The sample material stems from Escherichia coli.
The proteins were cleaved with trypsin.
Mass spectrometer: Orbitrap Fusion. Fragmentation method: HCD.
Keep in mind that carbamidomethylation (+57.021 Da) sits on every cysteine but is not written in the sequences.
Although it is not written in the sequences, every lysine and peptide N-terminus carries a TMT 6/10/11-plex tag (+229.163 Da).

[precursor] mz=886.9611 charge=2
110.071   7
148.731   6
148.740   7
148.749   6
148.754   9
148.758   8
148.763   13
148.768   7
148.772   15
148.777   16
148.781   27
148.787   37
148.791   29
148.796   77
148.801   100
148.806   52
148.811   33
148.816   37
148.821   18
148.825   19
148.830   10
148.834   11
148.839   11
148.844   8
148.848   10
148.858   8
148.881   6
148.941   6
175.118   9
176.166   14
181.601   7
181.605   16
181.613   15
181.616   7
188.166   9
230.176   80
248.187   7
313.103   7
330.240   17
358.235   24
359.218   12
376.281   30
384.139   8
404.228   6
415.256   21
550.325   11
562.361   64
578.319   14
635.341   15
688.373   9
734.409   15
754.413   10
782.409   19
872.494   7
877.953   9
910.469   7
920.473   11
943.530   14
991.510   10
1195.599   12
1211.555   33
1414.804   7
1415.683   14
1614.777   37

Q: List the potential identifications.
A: QGYGFAGEGDWK
Reliability: 0.99
Close rivals: none in contention

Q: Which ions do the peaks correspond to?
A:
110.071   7 none
148.731   6 none
148.740   7 none
148.749   6 none
148.754   9 none
148.758   8 none
148.763   13 none
148.768   7 none
148.772   15 none
148.777   16 none
148.781   27 none
148.787   37 none
148.791   29 none
148.796   77 none
148.801   100 none
148.806   52 none
148.811   33 none
148.816   37 none
148.821   18 none
148.825   19 none
148.830   10 none
148.834   11 none
148.839   11 none
148.844   8 none
148.848   10 none
148.858   8 none
148.881   6 none
148.941   6 none
175.118   9 none
176.166   14 none
181.601   7 none
181.605   16 none
181.613   15 none
181.616   7 none
188.166   9 none
230.176   80 none
248.187   7 none
313.103   7 none
330.240   17 a1
358.235   24 b1
359.218   12 none
376.281   30 y1
384.139   8 none
404.228   6 none
415.256   21 b2
550.325   11 a3
562.361   64 y2
578.319   14 b3
635.341   15 b4
688.373   9 none
734.409   15 y4
754.413   10 a5
782.409   19 b5
872.494   7 none
877.953   9 parent-H2O++
910.469   7 b7
920.473   11 y6
943.530   14 none
991.510   10 y7
1195.599   12 y9
1211.555   33 b10
1414.804   7 none
1415.683   14 y11
1614.777   37 none